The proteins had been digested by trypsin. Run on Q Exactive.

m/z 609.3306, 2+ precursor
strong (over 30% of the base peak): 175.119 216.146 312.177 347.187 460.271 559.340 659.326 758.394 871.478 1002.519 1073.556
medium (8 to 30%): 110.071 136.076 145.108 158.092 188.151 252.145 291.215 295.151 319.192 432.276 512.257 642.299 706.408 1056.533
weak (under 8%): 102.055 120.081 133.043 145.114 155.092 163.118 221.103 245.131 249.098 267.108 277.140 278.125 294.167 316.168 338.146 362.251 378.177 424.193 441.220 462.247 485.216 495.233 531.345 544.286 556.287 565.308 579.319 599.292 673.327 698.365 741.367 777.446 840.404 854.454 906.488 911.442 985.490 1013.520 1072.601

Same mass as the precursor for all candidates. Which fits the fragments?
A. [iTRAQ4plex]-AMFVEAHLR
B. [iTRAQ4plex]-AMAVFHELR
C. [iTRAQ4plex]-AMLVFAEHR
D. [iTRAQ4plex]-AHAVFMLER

Final answer: C, [iTRAQ4plex]-AMLVFAEHR.

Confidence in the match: almost certain, 99%
Peaks accounted for: 102.06 [E immonium]; 110.07 [H immonium]; 120.08 [F immonium]; 145.11 [cleaved tag]; 158.09 [y1-NH3]; 175.12 [y1]; 188.15 [a1]; 216.15 [b1]; 245.13 [internal ML]; 249.10 [internal EH-H2O]; 267.11 [internal EH]; 294.17 [y2-H2O]; 295.15 [y2-NH3]; 312.18 [y2]; 319.19 [a2]; 338.15 [internal AEH]; 347.19 [b2]; 424.19 [y3-NH3]; 432.28 [a3]; 441.22 [y3]; 460.27 [b3]; 485.22 [internal FAEH]; 495.23 [y4-NH3]; 512.26 [y4]; 531.35 [a4]; 559.34 [b4]; 642.30 [y5-NH3]; 659.33 [y5]; 706.41 [b5]; 741.37 [y6-NH3]; 758.39 [y6]; 777.45 [b6]; 854.45 [y7-NH3]; 871.48 [y7]; 906.49 [b7]; 985.49 [y8-NH3]; 1002.52 [y8]